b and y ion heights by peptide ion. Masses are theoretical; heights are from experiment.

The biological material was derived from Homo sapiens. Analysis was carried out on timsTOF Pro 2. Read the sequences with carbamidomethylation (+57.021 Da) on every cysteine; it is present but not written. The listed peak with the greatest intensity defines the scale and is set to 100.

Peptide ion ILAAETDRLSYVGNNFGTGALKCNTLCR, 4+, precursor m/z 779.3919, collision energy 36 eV
(298.213) 91 <b3>
(335.150) 35 <y2>
(476.229) 14 <y7^2>
(596.800) 70 <y10^2>
(663.324) 17 <y5>
(675.834) 33 <y12^2>
(695.372) 58 <b13^2>
(823.355) 55 <y6>
(870.468) 100 <b8>
(891.922) 46 <y16^2>
(941.457) 68 <y17^2>
(951.450) 14 <y7>
(1064.534) 32 <y8>
(1192.593) 33 <y10>
(1233.647) 14 <b11>
(1350.662) 33 <y12>
(1503.780) 14 <b14>

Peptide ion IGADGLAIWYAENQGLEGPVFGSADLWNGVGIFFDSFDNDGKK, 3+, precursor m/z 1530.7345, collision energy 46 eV
(332.229) 43 <y3>
(357.177) 29 <b4>
(598.320) 22 <b7>
(676.326) 55 <y6>
(711.404) 47 <b8>
(973.458) 63 <y17^2>
(1060.546) 100 <b10>
(1166.548) 96 <y21^2>
(1319.590) 22 <y11>
(1374.669) 24 <b13>
(1395.164) 43 <y26^2>
(1459.685) 20 <y27^2>
(1645.786) 49 <y15>
(1672.833) 51 <b16>

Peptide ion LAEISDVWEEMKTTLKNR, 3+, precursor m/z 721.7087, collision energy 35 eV
(289.162) 8 <y2>
(314.171) 51 <b3>
(417.257) 19 <y3>
(427.255) 17 <b4>
(496.289) 8 <y8^2>
(530.341) 53 <y4>
(560.811) 24 <y9^2>
(625.332) 20 <y10^2>
(629.314) 8 <b6>
(631.389) 18 <y5>
(718.372) 31 <y11^2>
(732.436) 26 <y6>
(767.906) 53 <y12^2>
(825.419) 21 <y13^2>
(860.531) 9 <y7>
(868.935) 44 <y14^2>
(925.477) 66 <y15^2>
(989.999) 100 <y16^2>
(991.572) 53 <y8>
(1025.517) 73 <y17^2>
(1120.614) 22 <y9>
(1249.657) 30 <y10>
(1435.736) 8 <y11>
(1534.805) 15 <y12>
(1649.832) 8 <y13>

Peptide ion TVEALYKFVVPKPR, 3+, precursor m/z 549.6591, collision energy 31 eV
(272.172) 14 <y2>
(298.698) 12 <y5^2>
(330.166) 42 <b3>
(400.267) 35 <y3>
(401.203) 14 <b4>
(403.226) 24 <b7^2>
(485.813) 12 <y8^2>
(497.319) 100 <y4>
(567.345) 21 <y9^2>
(596.388) 25 <y5>
(623.887) 19 <y10^2>
(624.355) 5 <b11^2>
(659.406) 11 <y11^2>
(677.350) 19 <b6>
(695.456) 44 <y6>
(723.927) 31 <y12^2>
(773.461) 11 <y13^2>
(805.445) 31 <b7>
(842.525) 39 <y7>
(952.514) 13 <b8>
(970.620) 5 <y8>
(1133.683) 28 <y9>
(1246.767) 7 <y10>

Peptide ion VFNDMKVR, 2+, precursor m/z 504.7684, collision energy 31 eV
(175.119) 10 <y1>
(402.282) 27 <y3>
(533.323) 82 <y4>
(648.350) 41 <y5>
(762.393) 100 <y6>
(909.461) 26 <y7>

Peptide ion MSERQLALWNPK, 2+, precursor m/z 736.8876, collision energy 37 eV
(244.166) 75 <y2>
(358.208) 100 <y3>
(504.223) 38 <b4>
(544.288) 29 <y4>
(657.372) 12 <y5>
(728.409) 15 <y6>
(745.366) 51 <b6>
(816.403) 32 <b7>
(929.487) 17 <b8>
(969.552) 26 <y8>
(1115.567) 48 <b9>
(1125.653) 39 <y9>
(1229.609) 79 <b10>

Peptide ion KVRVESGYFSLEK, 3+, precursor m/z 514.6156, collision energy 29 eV
(276.155) 16 <y2>
(378.722) 77 <b7^2>
(384.272) 52 <b3>
(389.239) 80 <y3>
(460.253) 47 <b8^2>
(476.271) 47 <y4>
(533.788) 33 <b9^2>
(577.304) 69 <b10^2>
(612.383) 45 <b5>
(623.340) 100 <y5>
(657.838) 80 <y11^2>
(699.415) 59 <b6>
(707.372) 66 <y12^2>
(756.436) 33 <b7>
(786.403) 16 <y6>
(919.500) 41 <b8>
(1153.600) 16 <b10>

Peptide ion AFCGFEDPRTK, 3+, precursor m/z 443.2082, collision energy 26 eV
(248.160) 16 <y2>
(251.161) 27 <y4^2>
(404.262) 40 <y3>
(475.241) 45 <y8^2>
(501.314) 100 <y4>
(555.256) 34 <y9^2>
(745.384) 6 <y6>
(892.452) 6 <y7>
(949.474) 33 <y8>